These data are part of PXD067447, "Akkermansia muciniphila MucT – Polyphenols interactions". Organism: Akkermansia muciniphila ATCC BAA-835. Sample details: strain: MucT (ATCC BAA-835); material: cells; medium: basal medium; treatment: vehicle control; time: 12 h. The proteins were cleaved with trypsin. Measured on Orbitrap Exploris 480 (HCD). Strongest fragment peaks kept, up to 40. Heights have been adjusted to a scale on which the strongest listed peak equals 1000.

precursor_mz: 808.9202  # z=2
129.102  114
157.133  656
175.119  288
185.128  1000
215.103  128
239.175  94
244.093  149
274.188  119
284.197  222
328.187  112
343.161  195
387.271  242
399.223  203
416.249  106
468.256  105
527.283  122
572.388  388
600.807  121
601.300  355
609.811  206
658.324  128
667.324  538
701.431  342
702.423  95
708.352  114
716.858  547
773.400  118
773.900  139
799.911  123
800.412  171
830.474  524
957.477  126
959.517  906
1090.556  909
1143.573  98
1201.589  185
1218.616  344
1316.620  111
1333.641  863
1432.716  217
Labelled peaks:
mz,ion
185.128,b2
1090.556,y9
959.517,y8
1333.641,y11
157.133,a2
716.858,y12^2+
667.324,y11^2+
830.474,y7
572.388,y5
601.300,y10-NH3^2+
1218.616,y10
701.431,y6
175.119,y1
387.271,y3
284.197,b3
1432.716,y12
609.811,y10^2+
399.223,b4
343.161,int(VDQ)
1201.589,y10-NH3
800.412,prec-NH3^2+
244.093,int(DQ)
773.900,y13^2+ isotope
215.103,int(VD)
658.324,b6
799.911,prec-H2O^2+
527.283,b5
600.807,y10-H2O^2+
274.188,y2
773.400,y13^2+
708.352,y12-NH3^2+
328.187,int(LVD)
1316.620,y11-NH3
Proposed sequence: ALVDQMEEEGKLVR [0.99]
Mass error: +1.2 ppm
Explained intensity: 94%
Backbone bonds with an ion: 12 of 13
Protein match: Ribonuclease R (rnr, B2UQL2)
Location: 42-55
Organism: Akkermansia muciniphila